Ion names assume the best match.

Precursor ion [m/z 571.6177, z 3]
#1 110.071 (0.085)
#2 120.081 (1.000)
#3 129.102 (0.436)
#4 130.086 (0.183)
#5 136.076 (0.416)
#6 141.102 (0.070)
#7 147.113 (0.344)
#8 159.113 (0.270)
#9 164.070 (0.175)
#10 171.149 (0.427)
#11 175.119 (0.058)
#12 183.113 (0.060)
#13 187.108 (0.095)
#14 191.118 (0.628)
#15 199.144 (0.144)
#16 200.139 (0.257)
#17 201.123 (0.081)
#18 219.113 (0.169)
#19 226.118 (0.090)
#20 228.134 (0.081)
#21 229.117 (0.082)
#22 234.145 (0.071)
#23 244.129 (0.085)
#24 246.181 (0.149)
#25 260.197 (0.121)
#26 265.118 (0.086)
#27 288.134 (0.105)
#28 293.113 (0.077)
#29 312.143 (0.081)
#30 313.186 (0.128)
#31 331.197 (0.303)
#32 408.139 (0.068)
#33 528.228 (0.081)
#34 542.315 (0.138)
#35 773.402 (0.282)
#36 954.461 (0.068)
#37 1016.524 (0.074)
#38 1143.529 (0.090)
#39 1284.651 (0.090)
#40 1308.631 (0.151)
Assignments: 120.081 (imm(F)), 129.102 (y1-H2O), 130.086 (y1-NH3), 136.076 (imm(Y)), 147.113 (y1), 159.113 (int(SV-CO)), 187.108 (int(SV)), 191.118 (a2), 201.123 (int(EV-CO)), 219.113 (b2), 229.117 (int(EV)), 244.129 (int(DK)), 246.181 (y2), 265.118 (int(YE-CO)), 288.134 (b3-H2O), 293.113 (int(YE)), 408.139 (int(YED)), 528.228 (int(PTEAE)), 773.402 (y7), 1016.524 (y9), 1308.631 (y11)
Peptide call: AFSVYEDKPTEAEVK, probability 0.90
Modifications: none; Molecular formula: C77H117N17O27; Share of listed intensity explained: 66%; Backbone bonds with an ion: 6 of 14; Stretches of unproven order: A1-F2, S3-V4, Y5-E6, D7-K8, P9-E13

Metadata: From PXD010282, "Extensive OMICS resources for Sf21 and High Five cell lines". The study covers Spodoptera frugiperda and Trichoplusia ni. Sample conditions: strain: Sf21; material: cells; extract: tryptic peptides, high pH reversed-phase prefractionated; method: MaxQuant Andromeda peak list, HCD FTMS. Protein digestion was performed with trypsin. Fragments with a clear isotope pattern were recalculated as singly charged ions.